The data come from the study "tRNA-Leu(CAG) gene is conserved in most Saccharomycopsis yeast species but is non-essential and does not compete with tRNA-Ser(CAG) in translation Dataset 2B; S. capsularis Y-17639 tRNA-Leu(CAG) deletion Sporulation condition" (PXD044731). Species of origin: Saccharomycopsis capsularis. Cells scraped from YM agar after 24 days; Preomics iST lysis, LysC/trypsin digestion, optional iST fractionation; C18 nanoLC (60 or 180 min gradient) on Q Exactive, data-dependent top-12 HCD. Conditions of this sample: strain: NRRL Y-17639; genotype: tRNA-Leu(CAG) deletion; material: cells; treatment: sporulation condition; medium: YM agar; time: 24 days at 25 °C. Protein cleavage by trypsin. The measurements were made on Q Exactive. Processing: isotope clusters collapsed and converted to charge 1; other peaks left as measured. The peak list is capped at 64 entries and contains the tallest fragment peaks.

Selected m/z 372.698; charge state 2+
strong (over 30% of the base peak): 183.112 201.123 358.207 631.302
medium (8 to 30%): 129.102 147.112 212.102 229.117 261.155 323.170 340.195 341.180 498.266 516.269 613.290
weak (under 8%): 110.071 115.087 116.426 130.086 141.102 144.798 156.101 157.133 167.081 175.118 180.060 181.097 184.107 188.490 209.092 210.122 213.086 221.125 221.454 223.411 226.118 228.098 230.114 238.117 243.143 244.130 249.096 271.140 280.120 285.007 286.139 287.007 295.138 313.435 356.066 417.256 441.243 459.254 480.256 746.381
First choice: LDGTPNK [confident, 98%]
Modifications: none
Formula: C31H53N9O12
Calculated mass: 743.3814 Da
Share of listed intensity explained: 70%
Bond coverage: 6 of 6
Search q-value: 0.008
From protein: phosphopyruvate hydratase (DASC09_020680, A0AAV5QIS0)
Measured neutral mass: 743.381 Da
Assigned peaks:
y_1-H2O	129.102
y_1-NH3	130.086
y_1	147.112
int(PN-CO)	184.107
a_2	201.123
int(PN)	212.102
y_4-H2O^2	221.125
b_2	229.117
y_2-H2O	243.143
y_2-NH3	244.130
y_2	261.155
b_3	286.139
y_3-H2O	340.195
y_3-NH3	341.180
y_3	358.207
y_4-H2O	441.243
y_4	459.254
y_5-H2O	498.266
y_6-H2O	613.290
y_6	631.302